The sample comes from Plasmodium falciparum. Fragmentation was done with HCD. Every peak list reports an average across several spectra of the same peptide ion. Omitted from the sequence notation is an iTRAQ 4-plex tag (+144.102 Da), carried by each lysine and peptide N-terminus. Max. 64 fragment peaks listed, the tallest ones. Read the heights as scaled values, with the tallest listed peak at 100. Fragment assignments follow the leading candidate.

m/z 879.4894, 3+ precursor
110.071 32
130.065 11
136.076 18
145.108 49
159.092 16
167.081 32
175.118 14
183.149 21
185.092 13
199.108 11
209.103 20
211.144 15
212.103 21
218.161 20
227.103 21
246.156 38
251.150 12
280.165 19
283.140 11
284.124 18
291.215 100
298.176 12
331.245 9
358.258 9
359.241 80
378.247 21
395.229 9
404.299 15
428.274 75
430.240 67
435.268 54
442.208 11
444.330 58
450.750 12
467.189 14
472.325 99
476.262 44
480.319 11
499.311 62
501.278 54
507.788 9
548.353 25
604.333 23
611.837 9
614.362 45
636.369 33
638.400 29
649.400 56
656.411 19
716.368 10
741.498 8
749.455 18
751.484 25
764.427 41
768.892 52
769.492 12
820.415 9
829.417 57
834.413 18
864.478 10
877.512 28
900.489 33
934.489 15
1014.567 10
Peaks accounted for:
- y1, 291.215
- y2, 378.247
- y3, 435.268
- y4, 548.353
- y5, 649.400
- y6, 764.427
- y7, 877.512
- y8, 1014.567
- y8²⁺, 507.788
- y12²⁺, 716.368
- y14²⁺, 829.417
- y16²⁺, 934.489
- b1, 246.156
- b2, 359.241
- b3, 472.325
- b5, 656.411
- b6, 769.492
- y14-H2O²⁺, 820.415
- b5-H2O, 638.400
- b6-H2O, 751.484
- a1, 218.161
- a2, 331.245
- a3, 444.330
- a6, 741.498
- internal-PS-H2O, 167.081
- internal-LP-CO, 183.149
- internal-PS, 185.092
- internal-PE-CO, 199.108
- internal-LP, 211.144
- internal-PE, 227.103
- internal-HL, 251.150
- internal-LPS-H2O, 280.165
- internal-PEG, 284.124
- internal-LPS, 298.176
- internal-PSLP, 395.229
- imm. H, 110.071
- imm. W, 159.092
- intact tag, 145.108
Top hit: TLLPSLPLPEGWSSHLDTLGSK
Confidence: 99%
Modified residues: only the fixed ones
Elemental formula: C115[13C]6H194N28[15N]2O35
Monoisotopic mass: 2635.4465 Da